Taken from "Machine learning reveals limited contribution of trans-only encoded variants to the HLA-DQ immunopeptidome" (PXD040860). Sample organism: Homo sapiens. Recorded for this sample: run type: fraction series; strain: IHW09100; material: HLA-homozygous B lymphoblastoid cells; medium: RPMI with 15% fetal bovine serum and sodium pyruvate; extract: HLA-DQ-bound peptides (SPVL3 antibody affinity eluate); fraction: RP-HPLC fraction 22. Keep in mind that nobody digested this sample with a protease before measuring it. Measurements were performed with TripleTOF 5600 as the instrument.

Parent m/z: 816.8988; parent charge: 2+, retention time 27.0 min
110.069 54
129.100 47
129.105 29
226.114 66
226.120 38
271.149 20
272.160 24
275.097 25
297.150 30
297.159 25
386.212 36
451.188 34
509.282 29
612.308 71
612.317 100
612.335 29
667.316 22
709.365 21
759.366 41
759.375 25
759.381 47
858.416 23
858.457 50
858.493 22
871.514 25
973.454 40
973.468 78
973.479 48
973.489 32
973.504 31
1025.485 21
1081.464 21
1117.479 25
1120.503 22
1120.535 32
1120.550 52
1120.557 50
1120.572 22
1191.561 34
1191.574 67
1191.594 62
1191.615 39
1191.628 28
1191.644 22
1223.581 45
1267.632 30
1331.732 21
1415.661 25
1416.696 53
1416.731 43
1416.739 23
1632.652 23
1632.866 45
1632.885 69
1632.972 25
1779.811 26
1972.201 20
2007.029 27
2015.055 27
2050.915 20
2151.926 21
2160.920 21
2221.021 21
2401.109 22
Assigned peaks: y3 386.212 | y5 612.308 | y6 759.381 | y7 858.457 | y8 973.479 | y9 1120.535 | y10 1191.574 | y12 1416.696
Candidate peptides:
  SEPQAFDVFPENPR 99%
Monoisotopic mass: 1631.7580 Da | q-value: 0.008 | Observed mass: 1631.783 Da | Order not fixed by the main ion series: S1-E2, P3-Q4, P10-E11, N12-R14